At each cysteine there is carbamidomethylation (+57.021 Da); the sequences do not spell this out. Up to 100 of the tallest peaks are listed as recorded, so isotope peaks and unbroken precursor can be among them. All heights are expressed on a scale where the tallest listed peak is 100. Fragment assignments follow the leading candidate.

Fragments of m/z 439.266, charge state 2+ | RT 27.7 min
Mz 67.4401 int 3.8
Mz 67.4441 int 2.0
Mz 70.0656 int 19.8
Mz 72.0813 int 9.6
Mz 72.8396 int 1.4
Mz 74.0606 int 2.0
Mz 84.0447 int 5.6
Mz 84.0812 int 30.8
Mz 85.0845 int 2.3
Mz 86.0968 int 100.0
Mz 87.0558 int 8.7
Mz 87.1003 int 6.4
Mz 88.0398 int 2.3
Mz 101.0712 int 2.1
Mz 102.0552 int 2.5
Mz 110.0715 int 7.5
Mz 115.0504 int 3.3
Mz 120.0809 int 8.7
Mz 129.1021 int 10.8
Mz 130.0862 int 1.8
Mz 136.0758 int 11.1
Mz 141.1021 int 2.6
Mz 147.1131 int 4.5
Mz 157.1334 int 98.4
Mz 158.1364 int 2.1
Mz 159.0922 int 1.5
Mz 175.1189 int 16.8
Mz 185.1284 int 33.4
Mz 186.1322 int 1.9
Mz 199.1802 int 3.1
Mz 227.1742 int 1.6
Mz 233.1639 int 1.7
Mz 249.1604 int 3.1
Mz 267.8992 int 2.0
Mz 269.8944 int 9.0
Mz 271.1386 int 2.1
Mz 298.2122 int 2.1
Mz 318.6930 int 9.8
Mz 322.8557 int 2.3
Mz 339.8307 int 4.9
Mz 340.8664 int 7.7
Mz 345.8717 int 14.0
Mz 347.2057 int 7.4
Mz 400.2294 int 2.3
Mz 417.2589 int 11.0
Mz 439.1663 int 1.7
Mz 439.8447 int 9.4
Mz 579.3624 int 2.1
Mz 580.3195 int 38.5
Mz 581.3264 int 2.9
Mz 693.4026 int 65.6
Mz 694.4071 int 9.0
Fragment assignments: 86.0968 [imm L/I], 157.1334 [a2], 693.4026 [y5], 580.3195 [y4], 185.1284 [b2], 84.0812 [imm K-NH3], 175.1189 [y1], 136.0758 [imm Y], 417.2589 [y3], 694.4071 [y5 isotope], 87.0558 [imm N], 347.2057 [y5²⁺], 87.1003 [imm L/I isotope], 581.3264 [y4 isotope], 400.2294 [y3-NH3], 85.0845 [imm K-NH3 isotope], 298.2122 [b3], 158.1364 [a2 isotope], 186.1322 [b2 isotope]
Candidates:
1. IAIYKNR (0.80)
Neutral mass: 876.517 Da

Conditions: Sample source (organism): Mus musculus. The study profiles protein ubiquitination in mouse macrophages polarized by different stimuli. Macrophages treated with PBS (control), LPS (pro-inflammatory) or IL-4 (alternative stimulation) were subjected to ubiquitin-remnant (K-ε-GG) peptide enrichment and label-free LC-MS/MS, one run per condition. Conditions of this sample: material: macrophages; treatment: vehicle (PBS); extract: K-ε-GG ubiquitin remnant peptide enrichment. Protein cleavage by trypsin. Run on Q Exactive, fragmented with HCD.